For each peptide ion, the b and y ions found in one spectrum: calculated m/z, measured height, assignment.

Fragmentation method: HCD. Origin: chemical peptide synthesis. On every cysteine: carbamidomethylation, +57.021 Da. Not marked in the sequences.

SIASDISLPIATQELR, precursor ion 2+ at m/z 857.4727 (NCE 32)
mz:175.119 | intensity:6 | ann:y(1); mz:201.123 | intensity:23 | ann:b(2);
mz:272.160 | intensity:10 | ann:b(3); mz:288.203 | intensity:5 | ann:y(2);
mz:359.193 | intensity:5 | ann:b(4); mz:464.267 | intensity:3 | ann:y(8)^2;
mz:474.219 | intensity:12 | ann:b(5); mz:545.304 | intensity:3 | ann:y(4);
mz:587.304 | intensity:2 | ann:b(6); mz:646.352 | intensity:4 | ann:y(5);
mz:674.336 | intensity:2 | ann:b(7); mz:717.389 | intensity:6 | ann:y(6);
mz:830.473 | intensity:3 | ann:y(7); mz:927.526 | intensity:100 | ann:y(8);
mz:1040.610 | intensity:13 | ann:y(9); mz:1127.642 | intensity:39 | ann:y(10);
mz:1240.726 | intensity:9 | ann:y(11); mz:1355.753 | intensity:6 | ann:y(12);
mz:1442.785 | intensity:7 | ann:y(13); mz:1513.822 | intensity:4 | ann:y(14)

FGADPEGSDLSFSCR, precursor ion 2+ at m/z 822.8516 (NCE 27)
mz:175.119 | intensity:3 | ann:y(1); mz:205.097 | intensity:18 | ann:b(2);
mz:276.134 | intensity:13 | ann:b(3); mz:335.150 | intensity:2 | ann:y(2);
mz:391.161 | intensity:48 | ann:b(4); mz:422.182 | intensity:9 | ann:y(3);
mz:488.214 | intensity:3 | ann:b(5); mz:569.250 | intensity:9 | ann:y(4);
mz:579.248 | intensity:1 | ann:y(10)^2; mz:617.257 | intensity:8 | ann:b(6);
mz:627.775 | intensity:100 | ann:y(11)^2; mz:656.282 | intensity:17 | ann:y(5);
mz:674.278 | intensity:3 | ann:b(7); mz:685.288 | intensity:14 | ann:y(12)^2;
mz:720.807 | intensity:1 | ann:y(13)^2; mz:749.317 | intensity:3 | ann:y(14)^2;
mz:761.310 | intensity:4 | ann:b(8); mz:769.366 | intensity:13 | ann:y(6);
mz:876.337 | intensity:3 | ann:b(9); mz:884.393 | intensity:11 | ann:y(7);
mz:971.425 | intensity:9 | ann:y(8); mz:989.421 | intensity:3 | ann:b(10);
mz:1028.447 | intensity:29 | ann:y(9); mz:1076.453 | intensity:2 | ann:b(11);
mz:1157.489 | intensity:10 | ann:y(10); mz:1223.521 | intensity:1 | ann:b(12);
mz:1254.542 | intensity:69 | ann:y(11); mz:1310.554 | intensity:1 | ann:b(13);
mz:1369.569 | intensity:6 | ann:y(12); mz:1440.606 | intensity:1 | ann:y(13);
mz:1470.584 | intensity:1 | ann:b(14); mz:1497.627 | intensity:1 | ann:y(14)

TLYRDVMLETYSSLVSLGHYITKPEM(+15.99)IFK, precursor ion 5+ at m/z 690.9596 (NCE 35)
mz:147.113 | intensity:15 | ann:y(1); mz:215.139 | intensity:34 | ann:b(2);
mz:294.181 | intensity:19 | ann:y(2); mz:325.169 | intensity:2 | ann:b(5)^2;
mz:374.703 | intensity:9 | ann:b(6)^2; mz:390.702 | intensity:8 | ann:y(6)^2;
mz:407.265 | intensity:4 | ann:y(3); mz:440.223 | intensity:10 | ann:b(7)^2;
mz:496.765 | intensity:5 | ann:b(8)^2; mz:505.273 | intensity:3 | ann:y(8)^2;
mz:554.301 | intensity:7 | ann:y(4); mz:560.632 | intensity:3 | ann:y(14)^3;
mz:561.287 | intensity:6 | ann:b(9)^2; mz:593.655 | intensity:7 | ann:y(15)^3;
mz:611.810 | intensity:5 | ann:b(10)^2; mz:631.350 | intensity:3 | ann:y(16)^3;
mz:643.347 | intensity:9 | ann:y(10)^2; mz:649.330 | intensity:20 | ann:b(5);
mz:660.361 | intensity:7 | ann:y(17)^3; mz:689.371 | intensity:6 | ann:y(18)^3;
mz:711.876 | intensity:8 | ann:y(11)^2; mz:740.387 | intensity:25 | ann:y(12)^2;
mz:743.726 | intensity:5 | ann:y(19)^3; mz:748.399 | intensity:63 | ann:b(6);
mz:780.396 | intensity:38 | ann:y(6); mz:796.929 | intensity:16 | ann:y(13)^2;
mz:840.445 | intensity:70 | ann:y(14)^2; mz:879.439 | intensity:100 | ann:b(7);
mz:889.979 | intensity:44 | ann:y(15)^2; mz:946.521 | intensity:15 | ann:y(16)^2;
mz:990.037 | intensity:17 | ann:y(17)^2; mz:992.523 | intensity:39 | ann:b(8);
mz:1009.539 | intensity:11 | ann:y(8); mz:1033.553 | intensity:23 | ann:y(18)^2;
mz:1115.085 | intensity:5 | ann:y(19)^2; mz:1121.566 | intensity:30 | ann:b(9);
mz:1285.686 | intensity:9 | ann:y(10); mz:1286.672 | intensity:8 | ann:y(22)^2

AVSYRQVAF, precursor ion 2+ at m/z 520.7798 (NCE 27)
mz:166.086 | intensity:100 | ann:y(1); mz:171.113 | intensity:21 | ann:b(2);
mz:237.123 | intensity:22 | ann:y(2); mz:258.145 | intensity:4 | ann:b(3);
mz:353.188 | intensity:6 | ann:b(6)^2; mz:402.722 | intensity:8 | ann:b(7)^2;
mz:485.261 | intensity:4 | ann:y(8)^2; mz:620.352 | intensity:9 | ann:y(5);
mz:705.368 | intensity:18 | ann:b(6); mz:783.415 | intensity:9 | ann:y(6);
mz:804.436 | intensity:28 | ann:b(7); mz:870.447 | intensity:64 | ann:y(7);
mz:875.473 | intensity:38 | ann:b(8)

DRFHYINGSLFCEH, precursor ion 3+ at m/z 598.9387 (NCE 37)
mz:156.077 | intensity:100 | ann:y(1); mz:272.135 | intensity:3 | ann:b(2);
mz:278.635 | intensity:16 | ann:b(4)^2; mz:285.119 | intensity:6 | ann:y(2);
mz:360.167 | intensity:13 | ann:b(5)^2; mz:416.709 | intensity:2 | ann:b(6)^2;
mz:445.150 | intensity:14 | ann:y(3); mz:473.730 | intensity:3 | ann:b(7)^2;
mz:502.241 | intensity:6 | ann:b(8)^2; mz:545.757 | intensity:2 | ann:b(9)^2;
mz:556.263 | intensity:58 | ann:b(4); mz:592.218 | intensity:13 | ann:y(4);
mz:705.302 | intensity:4 | ann:y(5); mz:719.326 | intensity:16 | ann:b(5);
mz:792.334 | intensity:3 | ann:y(6); mz:832.410 | intensity:4 | ann:b(6);
mz:849.356 | intensity:4 | ann:y(7); mz:963.399 | intensity:5 | ann:y(8)

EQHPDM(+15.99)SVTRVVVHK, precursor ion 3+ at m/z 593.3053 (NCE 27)
mz:147.113 | intensity:13 | ann:y(1); mz:258.108 | intensity:7 | ann:b(2);
mz:284.172 | intensity:6 | ann:y(2); mz:395.167 | intensity:25 | ann:b(3);
mz:586.334 | intensity:7 | ann:y(10)^2; mz:643.848 | intensity:3 | ann:y(11)^2;
mz:692.374 | intensity:100 | ann:y(12)^2; mz:698.338 | intensity:5 | ann:b(12)^2;
mz:747.872 | intensity:11 | ann:b(13)^2; mz:760.904 | intensity:42 | ann:y(13)^2;
mz:816.402 | intensity:19 | ann:b(14)^2

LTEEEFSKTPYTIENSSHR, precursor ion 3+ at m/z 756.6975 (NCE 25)
mz:175.119 | intensity:47 | ann:y(1); mz:215.139 | intensity:66 | ann:b(2);
mz:344.182 | intensity:11 | ann:b(3); mz:399.210 | intensity:15 | ann:y(3);
mz:421.709 | intensity:25 | ann:y(7)^2; mz:473.224 | intensity:17 | ann:b(4);
mz:486.242 | intensity:31 | ann:y(4); mz:600.285 | intensity:67 | ann:y(5);
mz:602.291 | intensity:54 | ann:y(10)^2; mz:652.815 | intensity:13 | ann:y(11)^2;
mz:716.863 | intensity:17 | ann:y(12)^2; mz:729.327 | intensity:100 | ann:y(6);
mz:749.335 | intensity:18 | ann:b(6); mz:760.379 | intensity:53 | ann:y(13)^2;
mz:833.913 | intensity:74 | ann:y(14)^2; mz:834.904 | intensity:18 | ann:b(14)^2;
mz:842.411 | intensity:48 | ann:y(7); mz:898.434 | intensity:39 | ann:y(15)^2;
mz:943.459 | intensity:25 | ann:y(8); mz:962.955 | intensity:44 | ann:y(16)^2;
mz:964.462 | intensity:28 | ann:b(8); mz:1027.477 | intensity:81 | ann:y(17)^2;
mz:1065.510 | intensity:22 | ann:b(9); mz:1078.000 | intensity:24 | ann:y(18)^2;
mz:1106.522 | intensity:26 | ann:y(9); mz:1203.575 | intensity:33 | ann:y(10)

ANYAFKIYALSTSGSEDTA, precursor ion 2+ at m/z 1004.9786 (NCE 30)
mz:186.087 | intensity:68 | ann:b(2); mz:191.103 | intensity:38 | ann:y(2);
mz:349.151 | intensity:100 | ann:b(3); mz:420.188 | intensity:71 | ann:b(4);
mz:435.172 | intensity:8 | ann:y(4); mz:521.771 | intensity:5 | ann:b(9)^2;
mz:567.256 | intensity:43 | ann:b(5); mz:578.313 | intensity:5 | ann:b(10)^2;
mz:579.226 | intensity:9 | ann:y(6); mz:666.258 | intensity:21 | ann:y(7);
mz:695.351 | intensity:23 | ann:b(6); mz:767.305 | intensity:10 | ann:y(8);
mz:808.435 | intensity:86 | ann:b(7); mz:854.337 | intensity:11 | ann:y(9);
mz:969.460 | intensity:3 | ann:y(18)^2; mz:971.499 | intensity:40 | ann:b(8);
mz:1038.459 | intensity:6 | ann:y(11); mz:1042.536 | intensity:47 | ann:b(9);
mz:1155.620 | intensity:36 | ann:b(10); mz:1242.652 | intensity:8 | ann:b(11);
mz:1442.701 | intensity:4 | ann:y(14); mz:1589.769 | intensity:4 | ann:y(15)

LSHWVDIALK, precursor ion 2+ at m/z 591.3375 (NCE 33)
mz:147.113 | intensity:40 | ann:y(1); mz:201.123 | intensity:8 | ann:b(2);
mz:260.197 | intensity:23 | ann:y(2); mz:331.234 | intensity:14 | ann:y(3);
mz:338.182 | intensity:34 | ann:b(3); mz:369.682 | intensity:2 | ann:b(6)^2;
mz:422.750 | intensity:1 | ann:y(7)^2; mz:426.224 | intensity:2 | ann:b(7)^2;
mz:444.318 | intensity:26 | ann:y(4); mz:461.743 | intensity:1 | ann:b(8)^2;
mz:491.279 | intensity:100 | ann:y(8)^2; mz:524.262 | intensity:10 | ann:b(4);
mz:534.795 | intensity:34 | ann:y(9)^2; mz:559.345 | intensity:12 | ann:y(5);
mz:623.330 | intensity:8 | ann:b(5); mz:658.413 | intensity:33 | ann:y(6);
mz:738.357 | intensity:20 | ann:b(6); mz:844.493 | intensity:60 | ann:y(7);
mz:851.441 | intensity:12 | ann:b(7); mz:922.478 | intensity:23 | ann:b(8);
mz:981.552 | intensity:7 | ann:y(8); mz:1035.562 | intensity:2 | ann:b(9);
mz:1068.584 | intensity:3 | ann:y(9)

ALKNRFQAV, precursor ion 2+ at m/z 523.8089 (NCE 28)
mz:118.086 | intensity:6 | ann:y(1); mz:185.128 | intensity:22 | ann:b(2);
mz:189.123 | intensity:14 | ann:y(2); mz:313.223 | intensity:1 | ann:b(3);
mz:317.182 | intensity:2 | ann:y(3); mz:365.722 | intensity:2 | ann:b(6)^2;
mz:427.266 | intensity:4 | ann:b(4); mz:429.751 | intensity:41 | ann:b(7)^2;
mz:431.748 | intensity:100 | ann:y(7)^2; mz:464.250 | intensity:1 | ann:y(4);
mz:465.269 | intensity:40 | ann:b(8)^2; mz:488.290 | intensity:34 | ann:y(8)^2;
mz:583.367 | intensity:7 | ann:b(5); mz:620.352 | intensity:8 | ann:y(5);
mz:730.436 | intensity:9 | ann:b(6); mz:734.394 | intensity:76 | ann:y(6);
mz:858.494 | intensity:19 | ann:b(7); mz:862.489 | intensity:74 | ann:y(7);
mz:929.532 | intensity:5 | ann:b(8); mz:975.573 | intensity:2 | ann:y(8)

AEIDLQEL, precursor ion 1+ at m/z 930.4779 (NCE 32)
mz:132.102 | intensity:24 | ann:y(1); mz:201.087 | intensity:100 | ann:b(2);
mz:261.145 | intensity:3 | ann:y(2); mz:314.171 | intensity:25 | ann:b(3);
mz:389.203 | intensity:9 | ann:y(3); mz:429.198 | intensity:98 | ann:b(4);
mz:502.287 | intensity:1 | ann:y(4); mz:542.282 | intensity:20 | ann:b(5);
mz:670.341 | intensity:5 | ann:b(6); mz:799.383 | intensity:4 | ann:b(7)

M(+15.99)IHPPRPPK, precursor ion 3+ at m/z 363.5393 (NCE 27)
mz:147.113 | intensity:11 | ann:y(1); mz:171.113 | intensity:1 | ann:y(3)^2;
mz:244.166 | intensity:2 | ann:y(2); mz:297.690 | intensity:5 | ann:y(5)^2;
mz:341.218 | intensity:5 | ann:y(3); mz:346.216 | intensity:100 | ann:y(6)^2;
mz:374.700 | intensity:1 | ann:b(6)^2; mz:398.186 | intensity:6 | ann:b(3);
mz:414.746 | intensity:26 | ann:y(7)^2; mz:423.226 | intensity:1 | ann:b(7)^2;
mz:471.288 | intensity:2 | ann:y(8)^2; mz:497.319 | intensity:3 | ann:y(4);
mz:594.372 | intensity:38 | ann:y(5); mz:691.425 | intensity:42 | ann:y(6)

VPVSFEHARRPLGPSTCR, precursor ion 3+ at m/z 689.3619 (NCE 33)
mz:175.119 | intensity:98 | ann:y(1); mz:197.128 | intensity:100 | ann:b(2);
mz:434.222 | intensity:24 | ann:b(8)^2; mz:522.274 | intensity:50 | ann:y(9)^2;
mz:590.323 | intensity:54 | ann:b(10)^2; mz:659.340 | intensity:24 | ann:b(6);
mz:704.373 | intensity:44 | ann:y(12)^2; mz:885.944 | intensity:28 | ann:y(15)^2;
mz:887.440 | intensity:82 | ann:y(8); mz:984.005 | intensity:25 | ann:y(17)^2

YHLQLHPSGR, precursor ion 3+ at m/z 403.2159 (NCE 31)
mz:175.119 | intensity:7 | ann:y(1); mz:208.616 | intensity:22 | ann:y(4)^2;
mz:232.140 | intensity:3 | ann:y(2); mz:277.146 | intensity:8 | ann:y(5)^2;
mz:301.130 | intensity:31 | ann:b(2); mz:319.172 | intensity:18 | ann:y(3);
mz:333.688 | intensity:2 | ann:y(6)^2; mz:397.717 | intensity:1 | ann:y(7)^2;
mz:414.214 | intensity:10 | ann:b(3); mz:416.225 | intensity:100 | ann:y(4);
mz:454.259 | intensity:8 | ann:y(8)^2; mz:522.789 | intensity:3 | ann:y(9)^2;
mz:542.272 | intensity:9 | ann:b(4); mz:553.284 | intensity:15 | ann:y(5);
mz:655.356 | intensity:5 | ann:b(5); mz:666.368 | intensity:12 | ann:y(6);
mz:794.427 | intensity:6 | ann:y(7); mz:907.511 | intensity:2 | ann:y(8)